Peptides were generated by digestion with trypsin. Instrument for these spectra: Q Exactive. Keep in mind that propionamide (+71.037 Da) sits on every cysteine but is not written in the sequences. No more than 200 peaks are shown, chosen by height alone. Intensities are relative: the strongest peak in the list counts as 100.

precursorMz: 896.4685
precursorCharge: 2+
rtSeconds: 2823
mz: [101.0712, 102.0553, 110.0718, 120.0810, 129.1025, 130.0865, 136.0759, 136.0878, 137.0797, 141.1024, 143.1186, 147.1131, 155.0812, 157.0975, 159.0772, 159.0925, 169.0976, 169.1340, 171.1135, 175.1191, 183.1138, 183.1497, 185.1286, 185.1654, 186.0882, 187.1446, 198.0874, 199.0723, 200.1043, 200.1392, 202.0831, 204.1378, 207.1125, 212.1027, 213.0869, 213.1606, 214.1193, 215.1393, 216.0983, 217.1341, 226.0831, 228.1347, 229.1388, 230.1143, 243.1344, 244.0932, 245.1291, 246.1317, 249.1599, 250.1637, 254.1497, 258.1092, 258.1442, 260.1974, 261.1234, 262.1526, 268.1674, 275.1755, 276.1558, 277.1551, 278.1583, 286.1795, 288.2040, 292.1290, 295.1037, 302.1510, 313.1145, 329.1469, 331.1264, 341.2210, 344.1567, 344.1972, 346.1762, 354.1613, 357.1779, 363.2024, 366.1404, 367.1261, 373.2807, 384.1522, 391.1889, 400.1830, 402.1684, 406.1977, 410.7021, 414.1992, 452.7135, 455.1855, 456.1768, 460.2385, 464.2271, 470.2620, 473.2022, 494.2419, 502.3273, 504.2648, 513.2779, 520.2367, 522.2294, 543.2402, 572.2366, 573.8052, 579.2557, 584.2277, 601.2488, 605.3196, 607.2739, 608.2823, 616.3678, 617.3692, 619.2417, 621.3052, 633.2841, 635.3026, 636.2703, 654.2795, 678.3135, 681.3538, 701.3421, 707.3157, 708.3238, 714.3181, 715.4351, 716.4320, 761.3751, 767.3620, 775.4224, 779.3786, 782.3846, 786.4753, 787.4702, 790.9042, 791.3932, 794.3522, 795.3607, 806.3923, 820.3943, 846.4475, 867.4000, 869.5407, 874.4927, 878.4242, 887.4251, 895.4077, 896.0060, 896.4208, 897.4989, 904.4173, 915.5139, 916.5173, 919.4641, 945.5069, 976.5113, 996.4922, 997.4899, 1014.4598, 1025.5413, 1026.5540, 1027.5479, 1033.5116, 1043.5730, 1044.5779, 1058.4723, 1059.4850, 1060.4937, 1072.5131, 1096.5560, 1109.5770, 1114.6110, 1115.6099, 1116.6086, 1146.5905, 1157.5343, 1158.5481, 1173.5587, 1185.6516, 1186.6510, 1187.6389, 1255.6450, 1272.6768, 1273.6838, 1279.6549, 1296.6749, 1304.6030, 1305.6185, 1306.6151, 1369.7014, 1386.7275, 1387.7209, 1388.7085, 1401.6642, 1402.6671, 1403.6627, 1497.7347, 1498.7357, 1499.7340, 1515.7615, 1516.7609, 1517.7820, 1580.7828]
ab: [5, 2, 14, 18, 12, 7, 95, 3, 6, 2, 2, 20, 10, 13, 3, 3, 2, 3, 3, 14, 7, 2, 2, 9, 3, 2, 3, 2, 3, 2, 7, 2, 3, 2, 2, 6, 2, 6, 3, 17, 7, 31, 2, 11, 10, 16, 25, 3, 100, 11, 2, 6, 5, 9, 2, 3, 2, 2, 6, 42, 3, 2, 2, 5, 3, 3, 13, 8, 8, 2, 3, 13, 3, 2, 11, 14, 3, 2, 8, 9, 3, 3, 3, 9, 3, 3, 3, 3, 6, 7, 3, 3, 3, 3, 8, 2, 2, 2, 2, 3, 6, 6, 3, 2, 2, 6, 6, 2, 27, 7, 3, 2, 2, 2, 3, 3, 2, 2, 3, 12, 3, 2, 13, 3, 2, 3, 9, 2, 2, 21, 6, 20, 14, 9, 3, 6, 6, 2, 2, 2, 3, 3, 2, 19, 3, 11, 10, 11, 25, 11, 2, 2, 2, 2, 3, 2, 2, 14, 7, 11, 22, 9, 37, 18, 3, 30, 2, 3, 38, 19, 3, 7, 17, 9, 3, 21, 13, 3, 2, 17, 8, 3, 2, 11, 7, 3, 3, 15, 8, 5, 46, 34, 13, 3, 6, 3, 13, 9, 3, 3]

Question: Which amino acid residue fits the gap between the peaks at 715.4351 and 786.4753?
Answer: Observed difference: 71.0402. Matching residue: alanine (A). Residue mass: 71.0371.

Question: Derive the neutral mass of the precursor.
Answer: 1790.922 Da, from (m/z − 1.00728) × 2.

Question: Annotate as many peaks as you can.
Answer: 147.1131 y1, 260.1974 y2, 373.2807 y3, 502.3273 y4, 616.3678 y5, 715.4351 y6, 786.4753 y7, 915.5139 y8, 1043.5730 y9, 1114.6110 y10, 1185.6516 y11, 1272.6768 y12, 1386.7275 y13, 1515.7615 y14, 277.1551 b2, 406.1977 b3, 520.2367 b4, 607.2739 b5, 678.3135 b6, 129.1025 y1-H2O, 130.0865 y1-NH3, 1026.5540 y9-NH3, 1255.6450 y12-NH3, 1369.7014 y13-NH3, 1498.7357 y14-NH3, 249.1599 a2, 143.1186 internal-AV-CO, 159.0772 internal-SA, 171.1135 internal-AV, 200.1043 internal-AQ, 202.0831 internal-NS, 212.1027 internal-SAA-H2O, 214.1193 internal-VN, 215.1393 internal-IE-CO, 216.0983 internal-EN-CO, 226.0831 internal-EN-H2O, 230.1143 internal-SAA, 243.1344 internal-IE, 244.0932 internal-EN, 258.1092 internal-QE, 313.1145 internal-ENS-H2O, 329.1469 internal-AQE, 331.1264 internal-ENS, 344.1567 internal-NSAA, 357.1779 internal-IEN, 400.1830 internal-AAQE, 414.1992 internal-EAVN, 470.2620 internal-NELL, 101.0712 imm Q, 102.0553 imm E, 136.0759 imm Y, 137.0797 imm Y M+1, 250.1637 a2 M+1, 278.1583 b2 M+1, 608.2823 b5 M+1, 617.3692 y5 M+1, 716.4320 y6 M+1, 916.5173 y8 M+1, 1044.5779 y9 M+1, 1115.6099 y10 M+1, 1116.6086 y10 M+2, 1186.6510 y11 M+1, 1273.6838 y12 M+1, 1387.7209 y13 M+1, 1499.7340 y14-NH3 M+1, 1516.7609 y14 M+1

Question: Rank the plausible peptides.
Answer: YIENSAAQEAVNELLK
Estimated confidence: high
Alternatives: none close
Likely interfering peptide: HSQPQEIVNIIEETPAPLDDSAMR (3+, m/z 897.44): 175.1191 y1, 464.2271 y4, 579.2557 y5, 707.3157 b6, 820.3943 b7, 904.4173 y8, 919.4641 b8, 1033.5116 b9, 1072.5131 y10, 1146.5905 b10, 1173.5587 y11